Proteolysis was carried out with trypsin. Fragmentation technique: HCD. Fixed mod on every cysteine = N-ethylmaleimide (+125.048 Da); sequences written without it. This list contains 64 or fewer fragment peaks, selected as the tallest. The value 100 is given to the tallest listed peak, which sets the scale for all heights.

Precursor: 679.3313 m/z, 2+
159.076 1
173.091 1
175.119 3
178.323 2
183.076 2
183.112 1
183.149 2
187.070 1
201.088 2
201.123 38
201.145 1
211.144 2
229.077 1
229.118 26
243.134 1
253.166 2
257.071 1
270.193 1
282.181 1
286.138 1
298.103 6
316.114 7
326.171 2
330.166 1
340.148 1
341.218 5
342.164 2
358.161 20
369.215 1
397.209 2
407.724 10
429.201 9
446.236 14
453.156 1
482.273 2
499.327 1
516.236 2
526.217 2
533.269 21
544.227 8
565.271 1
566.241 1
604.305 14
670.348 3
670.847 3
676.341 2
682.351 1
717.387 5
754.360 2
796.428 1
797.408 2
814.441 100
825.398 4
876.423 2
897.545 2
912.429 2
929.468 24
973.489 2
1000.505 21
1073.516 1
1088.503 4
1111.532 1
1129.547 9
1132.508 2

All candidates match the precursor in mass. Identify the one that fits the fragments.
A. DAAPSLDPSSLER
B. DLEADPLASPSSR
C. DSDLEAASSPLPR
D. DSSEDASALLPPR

B.

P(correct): 99%
Peak identities:
mz,ion
175.119,y1
446.236,y4
533.269,y5
604.305,y6
717.387,y7
814.441,y8
407.724,y8++
929.468,y9
1000.505,y10
1129.547,y11
229.118,b2
358.161,b3
429.201,b4
544.227,b5
754.360,b7
825.398,b8
912.429,b9
516.236,y5-NH3
796.428,y8-H2O
797.408,y8-NH3
1111.532,y11-H2O
340.148,b3-H2O
526.217,b5-H2O
201.123,a2
330.166,a3
159.076,AS internal
173.091,EA-CO internal
183.076,EA-H2O internal
183.149,PL-CO internal
187.070,AD internal
201.088,EA internal
211.144,PL internal
243.134,LE internal
282.181,PLA internal
298.103,EAD-H2O internal
316.114,EAD internal
326.171,DPL internal
369.215,PLAS internal
397.209,ADPL internal